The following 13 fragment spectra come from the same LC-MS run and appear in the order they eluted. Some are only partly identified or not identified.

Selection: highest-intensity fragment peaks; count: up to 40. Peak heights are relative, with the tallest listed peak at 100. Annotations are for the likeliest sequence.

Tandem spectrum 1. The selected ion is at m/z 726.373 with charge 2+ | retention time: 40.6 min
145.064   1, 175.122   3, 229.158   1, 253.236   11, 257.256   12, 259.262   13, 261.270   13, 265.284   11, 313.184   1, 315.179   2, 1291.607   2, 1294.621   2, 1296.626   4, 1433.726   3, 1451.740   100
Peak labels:
  175.122 y1
  1451.740 prec
Putative peptide: (+304.21)-SGPSGGLGGSESR
Match probability: 0.60

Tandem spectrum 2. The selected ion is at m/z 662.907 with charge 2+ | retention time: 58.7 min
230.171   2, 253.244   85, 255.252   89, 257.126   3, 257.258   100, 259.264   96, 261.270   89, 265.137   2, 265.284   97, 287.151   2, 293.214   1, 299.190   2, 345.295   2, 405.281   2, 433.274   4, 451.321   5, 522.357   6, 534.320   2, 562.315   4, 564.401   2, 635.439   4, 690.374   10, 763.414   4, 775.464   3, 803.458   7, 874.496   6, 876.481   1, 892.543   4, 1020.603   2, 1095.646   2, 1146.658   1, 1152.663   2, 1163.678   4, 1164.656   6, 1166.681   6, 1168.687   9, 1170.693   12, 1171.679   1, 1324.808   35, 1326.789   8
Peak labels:
  451.321 y1
  522.357 y2
  635.439 y3
  892.543 y6
  433.274 b1
  690.374 b4
  803.458 b5
  874.496 b6
  405.281 a1
  775.464 a5
  1324.808 prec
Putative peptide: (+304.21)-QAEGIAK(+304.21)
Match probability: 0.60

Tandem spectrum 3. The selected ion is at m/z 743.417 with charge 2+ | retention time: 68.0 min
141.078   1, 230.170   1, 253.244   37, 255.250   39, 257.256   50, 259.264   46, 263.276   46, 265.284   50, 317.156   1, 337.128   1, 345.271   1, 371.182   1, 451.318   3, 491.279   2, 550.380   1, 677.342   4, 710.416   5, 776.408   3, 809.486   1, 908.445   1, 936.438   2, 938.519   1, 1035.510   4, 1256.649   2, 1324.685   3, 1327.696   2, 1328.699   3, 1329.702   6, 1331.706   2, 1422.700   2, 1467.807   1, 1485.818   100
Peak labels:
  451.318 y1
  550.380 y2
  710.416 y3
  809.486 y4
  938.519 y5
  491.279 b2
  677.342 b4
  776.408 b5
  936.438 b6
  1035.510 b7
  908.445 a6
  1485.818 prec
Putative peptide: (+304.21)-GEGEVC(+57.02)VK(+304.21)
Match probability: 0.90

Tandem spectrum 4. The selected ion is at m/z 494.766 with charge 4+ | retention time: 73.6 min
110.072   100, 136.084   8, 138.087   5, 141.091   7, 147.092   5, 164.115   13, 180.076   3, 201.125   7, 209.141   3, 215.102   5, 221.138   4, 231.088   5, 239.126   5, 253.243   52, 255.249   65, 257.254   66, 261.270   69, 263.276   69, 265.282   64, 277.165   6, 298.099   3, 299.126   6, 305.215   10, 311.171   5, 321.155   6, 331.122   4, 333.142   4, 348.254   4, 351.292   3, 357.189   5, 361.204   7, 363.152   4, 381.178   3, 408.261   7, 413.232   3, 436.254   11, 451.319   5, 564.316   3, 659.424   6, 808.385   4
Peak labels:
  451.319 y1
  659.424 y3
  436.254 b1
  564.316 b2
  808.385 b4
  408.261 a1
  110.072 immonium H
  305.215 whole tag
Putative peptide: (+304.21)-MQEDLC(+57.02)HVAHK(+304.21)
Match probability: 0.95
Protein match: Oxysterol-binding protein (Osbpl3, A0A8C2MEM6) | Taxon: Cricetulus griseus

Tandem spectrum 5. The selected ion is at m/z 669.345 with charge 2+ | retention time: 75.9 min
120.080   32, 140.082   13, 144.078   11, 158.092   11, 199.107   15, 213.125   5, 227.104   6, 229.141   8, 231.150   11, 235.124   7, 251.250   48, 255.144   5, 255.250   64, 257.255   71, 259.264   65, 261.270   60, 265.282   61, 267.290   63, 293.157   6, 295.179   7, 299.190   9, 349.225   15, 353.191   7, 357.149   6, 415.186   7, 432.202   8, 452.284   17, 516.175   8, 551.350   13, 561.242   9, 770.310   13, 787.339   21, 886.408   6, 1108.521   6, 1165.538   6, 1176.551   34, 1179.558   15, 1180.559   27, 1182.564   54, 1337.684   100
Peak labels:
  432.202 y3
  561.242 y4
  787.339 y6
  886.408 y7
  452.284 b1
  551.350 b2
  158.092 y1-NH3
  255.144 y2-NH3
  770.310 y6-NH3
  1337.684 prec
  120.080 immonium F
Putative peptide: (+304.21)-FVPEEC(+57.02)PR
Match probability: 0.90
Protein match: peptidylprolyl isomerase (Fkbp9, G3HMQ0) | Taxon: Cricetulus griseus

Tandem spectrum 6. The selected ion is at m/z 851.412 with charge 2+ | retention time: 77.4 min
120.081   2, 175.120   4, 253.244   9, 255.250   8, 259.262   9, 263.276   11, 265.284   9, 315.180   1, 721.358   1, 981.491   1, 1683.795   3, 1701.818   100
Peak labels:
  175.120 y1
  721.358 b4
  1701.818 prec
  120.081 immonium F
Putative peptide: (+304.21)-NC(+57.02)AAFLSESQDR
Match probability: 0.60

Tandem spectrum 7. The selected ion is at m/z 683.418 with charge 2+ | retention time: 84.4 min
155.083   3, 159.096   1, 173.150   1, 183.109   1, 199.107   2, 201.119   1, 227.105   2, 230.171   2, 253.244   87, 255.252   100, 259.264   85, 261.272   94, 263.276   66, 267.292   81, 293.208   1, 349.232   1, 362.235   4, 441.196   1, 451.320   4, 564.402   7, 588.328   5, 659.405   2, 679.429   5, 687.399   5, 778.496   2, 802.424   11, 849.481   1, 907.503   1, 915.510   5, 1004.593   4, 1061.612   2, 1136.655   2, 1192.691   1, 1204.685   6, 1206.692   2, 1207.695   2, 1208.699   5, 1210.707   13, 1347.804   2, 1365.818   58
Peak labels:
  451.320 y1
  564.402 y2
  679.429 y3
  778.496 y4
  1004.593 y6
  362.235 b1
  588.328 b3
  687.399 b4
  802.424 b5
  915.510 b6
  659.405 a4
  1365.818 prec
Putative peptide: (+304.21)-GPEVDIK(+304.21)
Match probability: 0.45
Also possible: (+304.21)-GPEVDLK(+304.21) - 0.45
These differ only by I and L, which have the same mass.

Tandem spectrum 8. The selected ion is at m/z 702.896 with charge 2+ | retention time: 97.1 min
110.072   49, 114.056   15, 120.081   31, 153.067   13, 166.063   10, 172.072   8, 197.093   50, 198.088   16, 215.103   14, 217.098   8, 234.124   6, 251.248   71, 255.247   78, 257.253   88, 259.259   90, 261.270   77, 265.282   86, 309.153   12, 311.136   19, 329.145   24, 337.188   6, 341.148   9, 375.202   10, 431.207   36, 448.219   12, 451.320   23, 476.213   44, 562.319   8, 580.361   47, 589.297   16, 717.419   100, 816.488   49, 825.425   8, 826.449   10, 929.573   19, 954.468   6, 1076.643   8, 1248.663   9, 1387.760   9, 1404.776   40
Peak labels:
  451.320 y1
  580.361 y2
  717.419 y3
  816.488 y4
  929.573 y5
  1076.643 y6
  114.056 b1
  215.103 b2
  329.145 b3
  476.213 b4
  589.297 b5
  825.425 b7
  954.468 b8
  197.093 b2-H2O
  311.136 b3-H2O
  448.219 a4
  1404.776 prec
  375.202 NFL internal
  110.072 immonium H
  120.081 immonium F
Putative peptide: (+42.01)-ATNFLVHEK(+304.21)
Match probability: 0.99

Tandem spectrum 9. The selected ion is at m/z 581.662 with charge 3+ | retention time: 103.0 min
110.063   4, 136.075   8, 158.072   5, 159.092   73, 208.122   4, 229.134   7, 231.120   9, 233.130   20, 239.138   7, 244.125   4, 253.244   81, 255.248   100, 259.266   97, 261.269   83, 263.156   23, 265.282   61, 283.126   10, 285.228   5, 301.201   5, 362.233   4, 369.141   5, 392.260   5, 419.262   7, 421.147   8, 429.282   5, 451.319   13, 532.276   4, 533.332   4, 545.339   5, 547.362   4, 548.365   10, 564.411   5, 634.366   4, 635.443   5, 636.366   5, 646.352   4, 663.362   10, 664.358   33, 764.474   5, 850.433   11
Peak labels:
  451.319 y1
  564.411 y2
  635.443 y3
  764.474 y4
  419.262 b1
  664.358 b4
  850.433 b5
  646.352 b4-H2O
  636.366 a4
  159.092 immonium W
Putative peptide: (+304.21)-NTGSWEEALK(+304.21)
Match probability: 0.90
Protein match: PEST proteolytic signal-containing nuclear protein (I79_013801, G3HSH0) | Taxon: Cricetulus griseus

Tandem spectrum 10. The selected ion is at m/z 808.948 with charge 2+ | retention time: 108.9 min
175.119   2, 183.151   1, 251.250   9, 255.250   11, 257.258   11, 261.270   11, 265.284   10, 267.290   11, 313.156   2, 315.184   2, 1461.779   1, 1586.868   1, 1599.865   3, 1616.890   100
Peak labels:
  175.119 y1
  1616.890 prec
Putative peptide: (+304.21)-NLENSPLGEALR
Match probability: 0.60

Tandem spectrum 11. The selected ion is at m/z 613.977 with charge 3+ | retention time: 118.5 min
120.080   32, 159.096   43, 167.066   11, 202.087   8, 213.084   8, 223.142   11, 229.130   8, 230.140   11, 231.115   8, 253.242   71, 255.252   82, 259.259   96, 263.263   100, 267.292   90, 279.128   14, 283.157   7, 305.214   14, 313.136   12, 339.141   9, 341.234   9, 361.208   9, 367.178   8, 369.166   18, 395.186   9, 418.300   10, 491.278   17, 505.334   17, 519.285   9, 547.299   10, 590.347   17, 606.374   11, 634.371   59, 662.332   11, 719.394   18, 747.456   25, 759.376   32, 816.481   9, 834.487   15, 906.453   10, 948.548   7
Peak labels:
  547.299 y4
  662.332 y5
  759.376 y6
  906.453 y7
  491.278 b2
  590.347 b3
  719.394 b4
  120.080 immonium F
  305.214 whole tag
Putative peptide: (+304.21)-ADVESQFPDWVSR
Match probability: 0.99
Protein match: Protein unc-84-like B (Sun2, G3I2J5) | Taxon: Cricetulus griseus

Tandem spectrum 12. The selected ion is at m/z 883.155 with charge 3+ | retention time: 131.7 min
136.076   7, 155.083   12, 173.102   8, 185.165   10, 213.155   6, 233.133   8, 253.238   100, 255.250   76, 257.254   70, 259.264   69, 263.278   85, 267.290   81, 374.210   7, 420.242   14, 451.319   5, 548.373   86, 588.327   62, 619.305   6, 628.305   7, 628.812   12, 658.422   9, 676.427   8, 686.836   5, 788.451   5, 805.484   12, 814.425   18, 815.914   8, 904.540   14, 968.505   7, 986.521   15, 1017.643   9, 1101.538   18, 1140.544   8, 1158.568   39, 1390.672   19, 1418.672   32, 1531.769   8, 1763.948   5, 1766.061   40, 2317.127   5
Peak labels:
  451.319 y1
  548.373 y2
  676.427 y3
  805.484 y4
  904.540 y5
  1017.643 y6
  420.242 b1
  588.327 b3
  814.425 b5
  986.521 b7
  1101.538 b8
  1158.568 b9
  1418.672 b11
  1531.769 b12
  658.422 y3-H2O
  788.451 y4-NH3
  968.505 b7-H2O
  1140.544 b9-H2O
  1390.672 a11
  374.210 PYL internal
  136.076 immonium Y
Putative peptide: (+304.21)-DPAPETADGPYLVIVEQPK(+304.21)
Match probability: 0.99

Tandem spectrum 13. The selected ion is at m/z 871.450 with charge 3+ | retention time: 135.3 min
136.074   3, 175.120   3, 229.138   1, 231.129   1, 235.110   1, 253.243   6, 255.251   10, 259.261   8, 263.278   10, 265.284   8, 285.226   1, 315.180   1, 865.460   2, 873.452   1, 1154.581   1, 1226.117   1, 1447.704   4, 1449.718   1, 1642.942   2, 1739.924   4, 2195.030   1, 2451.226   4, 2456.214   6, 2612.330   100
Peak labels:
  175.120 y1
  1447.704 y12
  2195.030 y18
  865.460 prec-H2O 3+
  2612.330 prec
  136.074 immonium Y
Putative peptide: (+304.21)-IQYELVDISQDNALRDEMR
Match probability: 0.60

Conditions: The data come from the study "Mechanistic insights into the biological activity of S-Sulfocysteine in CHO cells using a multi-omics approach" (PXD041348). Material from Cricetulus griseus was analysed. Recorded for this sample: run type: fraction series; strain: CHO-K1 GS; material: cells; extract: tryptic peptides, high pH reversed-phase fraction; fraction: fraction 2. Digestion was done with trypsin. Spectra were acquired on timsTOF Pro.